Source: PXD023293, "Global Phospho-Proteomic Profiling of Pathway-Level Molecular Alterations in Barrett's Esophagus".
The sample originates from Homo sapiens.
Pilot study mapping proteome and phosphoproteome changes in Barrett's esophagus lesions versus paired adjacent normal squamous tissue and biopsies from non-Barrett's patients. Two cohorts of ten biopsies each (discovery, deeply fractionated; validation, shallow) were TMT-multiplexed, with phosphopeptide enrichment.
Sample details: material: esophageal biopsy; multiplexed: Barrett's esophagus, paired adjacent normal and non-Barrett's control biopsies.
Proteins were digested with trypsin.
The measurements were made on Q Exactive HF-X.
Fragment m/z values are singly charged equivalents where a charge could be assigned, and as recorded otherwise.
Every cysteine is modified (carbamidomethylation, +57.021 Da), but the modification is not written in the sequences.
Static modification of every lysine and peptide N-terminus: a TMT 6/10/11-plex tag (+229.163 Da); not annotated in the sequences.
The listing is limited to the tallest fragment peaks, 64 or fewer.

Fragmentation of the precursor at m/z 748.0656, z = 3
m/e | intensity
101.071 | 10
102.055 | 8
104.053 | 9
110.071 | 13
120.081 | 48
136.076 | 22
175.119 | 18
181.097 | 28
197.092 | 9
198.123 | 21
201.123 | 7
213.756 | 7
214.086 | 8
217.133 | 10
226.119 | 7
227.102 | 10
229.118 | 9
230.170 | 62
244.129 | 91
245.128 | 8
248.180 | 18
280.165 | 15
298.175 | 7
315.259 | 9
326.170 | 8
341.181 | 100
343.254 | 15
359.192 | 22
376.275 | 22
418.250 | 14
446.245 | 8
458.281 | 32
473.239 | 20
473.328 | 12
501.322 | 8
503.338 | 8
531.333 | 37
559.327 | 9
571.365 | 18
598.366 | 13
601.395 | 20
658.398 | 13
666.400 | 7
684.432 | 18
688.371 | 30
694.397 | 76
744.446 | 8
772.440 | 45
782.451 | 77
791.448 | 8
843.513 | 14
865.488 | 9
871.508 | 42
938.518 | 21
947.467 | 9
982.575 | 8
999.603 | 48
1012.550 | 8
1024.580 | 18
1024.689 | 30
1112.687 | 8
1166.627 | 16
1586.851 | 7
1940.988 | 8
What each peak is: 101.07 = Imm-Q; 104.05 = Imm-M; 120.08 = Imm-F; 136.08 = Imm-Y; 175.12 = y1; 230.17 = intact tag; 418.25 = b2; 473.24 = int PFLD; 503.34 = a3; 531.33 = b3; 598.37 = y5; 666.40 = a4; 694.40 = b4; 782.45 = y7; 791.45 = b5; 865.49 = y8-CH4SO; 938.52 = b6; 1012.55 = y9-CH4SO; 1166.63 = b8
Proposed sequence: TSIYPFLDFM(ox)PSPQVVR (99%)
Calculated monoisotopic mass: 2241.1707 Da | Precursor error: +1.9 ppm | Protein: Biotinidase (BTD, P43251) | Species: Homo sapiens | Order not shown by the fragments: T1-S2, L7-D8, F9-M10, P11-S12, P13-V16